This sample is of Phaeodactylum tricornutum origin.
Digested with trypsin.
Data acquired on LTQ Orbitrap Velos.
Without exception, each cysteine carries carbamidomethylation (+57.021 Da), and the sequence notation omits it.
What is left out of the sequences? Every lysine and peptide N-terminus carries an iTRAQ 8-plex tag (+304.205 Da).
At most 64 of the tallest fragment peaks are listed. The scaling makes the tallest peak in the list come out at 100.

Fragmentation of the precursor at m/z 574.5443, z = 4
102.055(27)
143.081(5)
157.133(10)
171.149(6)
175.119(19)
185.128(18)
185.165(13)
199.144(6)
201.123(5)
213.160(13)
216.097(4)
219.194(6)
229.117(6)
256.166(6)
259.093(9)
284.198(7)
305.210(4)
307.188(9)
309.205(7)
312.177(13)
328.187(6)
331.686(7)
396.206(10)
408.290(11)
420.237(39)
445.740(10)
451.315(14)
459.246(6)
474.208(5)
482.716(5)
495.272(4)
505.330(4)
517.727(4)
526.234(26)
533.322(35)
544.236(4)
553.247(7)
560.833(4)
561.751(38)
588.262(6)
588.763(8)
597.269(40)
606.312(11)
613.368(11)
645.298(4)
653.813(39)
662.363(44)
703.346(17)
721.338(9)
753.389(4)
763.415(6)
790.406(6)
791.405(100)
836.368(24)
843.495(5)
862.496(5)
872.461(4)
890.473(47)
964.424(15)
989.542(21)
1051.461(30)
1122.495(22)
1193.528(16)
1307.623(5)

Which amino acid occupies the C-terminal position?
Arginine, symbol R.

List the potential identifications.
DLEEVVLAASQDDFFHR
Confidence: 0.99
Other contenders: n/a

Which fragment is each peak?
immonium E = 102.06 | int. AA = 143.08 | int. LA-CO = 157.13 | int. VV-CO = 171.15 | y1 = 175.12 | int. LA = 185.13 | int. VL-CO = 185.17 | int. VV = 199.14 | int. EV-CO = 201.12 | int. VL = 213.16 | int. SQ = 216.10 | int. EV = 229.12 | int. LAA = 256.17 | int. EE = 259.09 | int. VLA = 284.20 | whole tag = 305.21 | y2 = 312.18 | int. EVV = 328.19 | b1 = 420.24 | y3 = 459.25 | y7-NH3^2+ = 474.21 | y7^2+ = 482.72 | a2 = 505.33 | y8^2+ = 526.23 | b2 = 533.32 | y9^2+ = 561.75 | y10-H2O^2+ = 588.26 | y10-NH3^2+ = 588.76 | y10^2+ = 597.27 | y4 = 606.31 | y11-NH3^2+ = 645.30 | y11^2+ = 653.81 | b3 = 662.36 | y12^2+ = 703.35 | y5 = 721.34 | a4 = 763.42 | b4 = 791.41 | y6 = 836.37 | b5-H2O = 872.46 | b5 = 890.47 | y7 = 964.42 | b6 = 989.54 | y8 = 1051.46 | y9 = 1122.50 | y10 = 1193.53

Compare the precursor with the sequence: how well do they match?
From the calculated m/z, 574.5444, an error of -0.2 ppm follows.

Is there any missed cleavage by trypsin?
Count: 0.

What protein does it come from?
Uncharacterized protein (VPS45, B5Y3H5), residues 254 to 270.